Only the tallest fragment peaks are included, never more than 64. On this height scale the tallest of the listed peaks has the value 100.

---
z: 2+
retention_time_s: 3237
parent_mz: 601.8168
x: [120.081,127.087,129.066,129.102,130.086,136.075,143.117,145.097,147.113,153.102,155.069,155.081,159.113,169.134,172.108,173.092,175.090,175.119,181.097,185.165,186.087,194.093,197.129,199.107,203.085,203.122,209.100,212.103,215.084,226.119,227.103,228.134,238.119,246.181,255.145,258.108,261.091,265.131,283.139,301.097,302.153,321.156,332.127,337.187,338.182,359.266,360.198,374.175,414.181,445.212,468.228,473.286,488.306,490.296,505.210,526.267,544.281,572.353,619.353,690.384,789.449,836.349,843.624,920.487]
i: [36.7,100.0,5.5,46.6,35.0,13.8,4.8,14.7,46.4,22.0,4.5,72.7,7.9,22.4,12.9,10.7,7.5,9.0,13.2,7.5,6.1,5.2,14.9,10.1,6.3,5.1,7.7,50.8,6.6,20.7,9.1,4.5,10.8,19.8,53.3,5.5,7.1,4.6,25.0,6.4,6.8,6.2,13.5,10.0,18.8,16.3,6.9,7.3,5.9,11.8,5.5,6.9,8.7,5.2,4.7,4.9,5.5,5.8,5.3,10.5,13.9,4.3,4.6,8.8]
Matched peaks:
127.087	a2
129.066	GA internal
129.102	y1-H2O
130.086	y1-NH3
147.113	y1
155.081	b2
175.090	AM-CO internal
194.093	b3-H2O
203.085	AM internal
212.103	b3
226.119	PGA internal
246.181	y2
255.145	a4
261.091	ME internal
265.131	b4-H2O
283.139	b4
302.153	AMV internal
332.127	AME internal
337.187	y6-NH3^2
359.266	y3
374.175	MEL internal
414.181	b5
445.212	AMEL internal
488.306	y4
619.353	y5
690.384	y6
789.449	y7
920.487	y8
Candidates: {"GPGAMVAMELVK": "almost certain"}
Mods: none | Formula: C52H91N13O15S2 | Calculated monoisotopic mass: 1201.6199 Da | Explained intensity: 64% | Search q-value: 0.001 | Stretches of unproven order: G1-P2

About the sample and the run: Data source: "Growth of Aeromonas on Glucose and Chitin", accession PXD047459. The study covers Aeromonas bestiarum and Aeromonas rivuli. Recorded for this sample: strain: DSM 13956; material: culture supernatant (secretome); medium: M9 minimal medium with amorphous chitin 0.5 g/L. The peptides come from proteins digested with trypsin. Instrument and fragmentation method: Q Exactive HF, HCD.